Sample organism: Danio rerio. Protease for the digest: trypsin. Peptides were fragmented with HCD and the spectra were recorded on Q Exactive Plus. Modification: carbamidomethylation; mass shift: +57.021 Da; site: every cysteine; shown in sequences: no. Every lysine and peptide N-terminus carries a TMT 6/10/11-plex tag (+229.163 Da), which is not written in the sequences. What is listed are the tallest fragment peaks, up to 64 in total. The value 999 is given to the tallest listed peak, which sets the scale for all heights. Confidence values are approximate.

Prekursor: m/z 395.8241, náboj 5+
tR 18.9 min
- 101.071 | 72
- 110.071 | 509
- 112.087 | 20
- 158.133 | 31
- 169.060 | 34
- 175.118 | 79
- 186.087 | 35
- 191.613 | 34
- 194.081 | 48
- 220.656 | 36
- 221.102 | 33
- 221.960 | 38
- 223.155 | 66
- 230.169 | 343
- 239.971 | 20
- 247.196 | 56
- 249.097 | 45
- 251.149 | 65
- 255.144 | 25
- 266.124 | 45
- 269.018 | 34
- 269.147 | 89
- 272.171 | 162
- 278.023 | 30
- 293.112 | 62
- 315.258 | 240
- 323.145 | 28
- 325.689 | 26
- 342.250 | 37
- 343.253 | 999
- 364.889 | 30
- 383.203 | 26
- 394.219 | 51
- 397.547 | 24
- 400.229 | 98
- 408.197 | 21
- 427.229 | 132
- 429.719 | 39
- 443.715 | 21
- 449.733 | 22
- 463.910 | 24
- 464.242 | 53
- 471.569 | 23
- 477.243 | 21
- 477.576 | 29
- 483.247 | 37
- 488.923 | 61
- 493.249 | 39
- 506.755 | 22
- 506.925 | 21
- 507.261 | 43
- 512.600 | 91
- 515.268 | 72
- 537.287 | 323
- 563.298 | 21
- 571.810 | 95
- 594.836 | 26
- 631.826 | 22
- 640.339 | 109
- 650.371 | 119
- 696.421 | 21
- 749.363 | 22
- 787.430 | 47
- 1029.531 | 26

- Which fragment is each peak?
  101.07 Q immonium | 110.07 H immonium | 112.09 R-NH3 immonium | 175.12 y1 | 186.09 internal GQ | 223.16 internal HL-CO | 230.17 cleaved tag | 251.15 internal HL | 255.14 y2-NH3 | 266.12 internal QH | 269.15 y4++ | 272.17 y2 | 315.26 a1 | 323.15 internal GQH | 325.69 y5++ | 343.25 b1 | 383.20 y3-NH3 | 394.22 y6++ | 400.23 y3 | 427.23 y10+++ | 449.73 y7-NH3++ | 488.92 y12+++ | 493.25 internal QHLN | 506.76 y8-NH3++ | 512.60 y13+++ | 515.27 y8++ | 537.29 y4 | 563.30 y9-NH3++ | 571.81 y9++ | 594.84 b9++ | 631.83 y10-NH3++ | 640.34 y10++ | 650.37 y5 | 696.42 b5 | 787.43 y6 | 1029.53 y8

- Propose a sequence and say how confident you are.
  LPAGQHLNQHIHQPR
Reliability: 0.99

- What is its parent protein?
  Death-associated protein 1 homolog (dap, Q9I9N1), residues 90 to 104.